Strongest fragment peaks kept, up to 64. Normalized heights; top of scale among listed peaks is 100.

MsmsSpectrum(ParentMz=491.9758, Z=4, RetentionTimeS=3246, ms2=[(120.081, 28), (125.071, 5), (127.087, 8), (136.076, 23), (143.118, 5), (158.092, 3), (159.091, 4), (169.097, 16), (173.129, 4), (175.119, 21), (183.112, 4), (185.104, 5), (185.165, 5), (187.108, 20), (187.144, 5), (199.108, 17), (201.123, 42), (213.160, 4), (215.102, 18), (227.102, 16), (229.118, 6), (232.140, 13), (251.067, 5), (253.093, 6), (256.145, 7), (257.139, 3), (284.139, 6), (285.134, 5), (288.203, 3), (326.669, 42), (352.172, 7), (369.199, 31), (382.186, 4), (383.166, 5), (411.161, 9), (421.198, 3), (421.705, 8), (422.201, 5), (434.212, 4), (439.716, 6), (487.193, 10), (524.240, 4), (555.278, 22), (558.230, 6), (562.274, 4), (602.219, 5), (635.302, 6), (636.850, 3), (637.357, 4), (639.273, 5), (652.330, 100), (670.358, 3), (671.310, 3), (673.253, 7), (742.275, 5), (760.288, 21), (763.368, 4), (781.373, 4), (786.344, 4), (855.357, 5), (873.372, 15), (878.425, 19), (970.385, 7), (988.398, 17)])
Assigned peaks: 175.119 = y1 +R, 232.140 = y2 +G, 369.199 = y3 +H, 185.104 = y3++, 555.278 = y4 +W, 652.330 = y5 +P, 326.669 = y5++, 781.373 = y6 +E, 878.425 = y7 +P, 439.716 = y7++, 215.102 = b2 +VD, 158.092 = y1-NH3, 352.172 = y3-NH3, 635.302 = y5-NH3, 763.368 = y6-H2O, 382.186 = y6-H2O++, 187.108 = a2, 173.129 = int(LS-CO), 183.112 = int(LS-H2O), 199.108 = int(PE-CO), 201.123 = int(LS), 227.102 = int(PE), 229.118 = int(DL), 253.093 = int(DH), 256.145 = int(PW-CO), 257.139 = int(HF-CO), 284.139 = int(PW), 285.134 = int(HF), 411.161 = int(SADH), 421.198 = int(PWH), 487.193 = int(DHFS), 120.081 = Imm-F, 159.091 = Imm-W
Interpretation: VDLSADHFSDPEPWHGR [very high, 99%]
Molecular formula: C87H121N25O28; Calculated mass: 1963.8813 Da; Precursor error: -3.7 ppm; From protein: Starch branching enzyme II (PTSG_00284, F2TW18); Measured neutral mass: 1963.874 Da; Order not fixed by the main ion series: V1-D2, L3-D10

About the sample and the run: Protein cleavage by trypsin.